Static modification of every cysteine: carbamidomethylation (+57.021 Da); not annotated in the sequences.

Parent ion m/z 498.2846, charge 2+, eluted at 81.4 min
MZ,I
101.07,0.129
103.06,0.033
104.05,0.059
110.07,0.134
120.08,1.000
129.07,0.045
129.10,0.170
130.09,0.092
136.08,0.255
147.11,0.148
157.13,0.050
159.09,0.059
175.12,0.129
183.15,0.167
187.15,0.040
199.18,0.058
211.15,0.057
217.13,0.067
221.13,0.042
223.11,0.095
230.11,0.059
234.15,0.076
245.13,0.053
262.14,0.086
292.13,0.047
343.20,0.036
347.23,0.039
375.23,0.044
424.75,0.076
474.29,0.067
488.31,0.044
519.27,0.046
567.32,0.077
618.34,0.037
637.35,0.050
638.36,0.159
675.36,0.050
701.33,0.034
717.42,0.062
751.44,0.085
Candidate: FPIAGYLSK [0.99]
Modifications: none | Elemental formula: C49H74N10O12 | Calculated mass: 994.5488 Da | Matched intensity: 68% | Measured neutral mass: 994.555 Da
Peak labels: 147.11 [y1] | 234.15 [y2] | 347.23 [y3] | 567.32 [y5] | 638.36 [y6] | 751.44 [y7] | 424.75 [y8++] | 245.13 [b2] | 129.10 [y1-H2O] | 130.09 [y1-NH3] | 217.13 [a2] | 101.07 [int(AG-CO)] | 129.07 [int(AG)] | 183.15 [int(PI-CO)] | 211.15 [int(PI)] | 292.13 [int(AGY)] | 120.08 [imm F] | 136.08 [imm Y]

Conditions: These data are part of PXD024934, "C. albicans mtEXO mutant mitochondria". Organism(s): Candida albicans. Sample details: material: isolated mitochondria; extract: FASP trypsin digest. Digestion of the proteins employed trypsin. Instrument: LTQ Orbitrap Elite, HCD.